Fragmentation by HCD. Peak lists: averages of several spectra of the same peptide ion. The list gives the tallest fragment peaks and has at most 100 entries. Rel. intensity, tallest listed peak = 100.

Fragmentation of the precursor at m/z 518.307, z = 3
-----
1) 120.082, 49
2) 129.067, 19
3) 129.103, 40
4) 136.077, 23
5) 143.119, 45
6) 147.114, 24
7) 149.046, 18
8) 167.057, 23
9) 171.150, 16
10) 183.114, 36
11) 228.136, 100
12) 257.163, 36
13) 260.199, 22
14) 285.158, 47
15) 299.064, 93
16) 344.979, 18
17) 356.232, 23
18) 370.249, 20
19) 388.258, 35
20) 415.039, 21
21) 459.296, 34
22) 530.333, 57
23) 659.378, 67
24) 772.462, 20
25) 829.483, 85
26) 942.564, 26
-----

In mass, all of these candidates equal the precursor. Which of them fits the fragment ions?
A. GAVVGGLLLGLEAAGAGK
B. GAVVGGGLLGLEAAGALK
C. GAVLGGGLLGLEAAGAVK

It's B: GAVVGGGLLGLEAAGALK. b and y ions matched to peaks: 3 for A, 11 for B and 3 for C.

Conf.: 0.99
Fragment matches:
147.114 y1
260.199 y2
388.258 y4
459.296 y5
530.333 y6
659.378 y7
772.462 y8
829.483 y9
942.564 y10
129.067 b2
228.136 b3
129.103 y1-H2O
370.249 y4-H2O
285.158 internal GGGL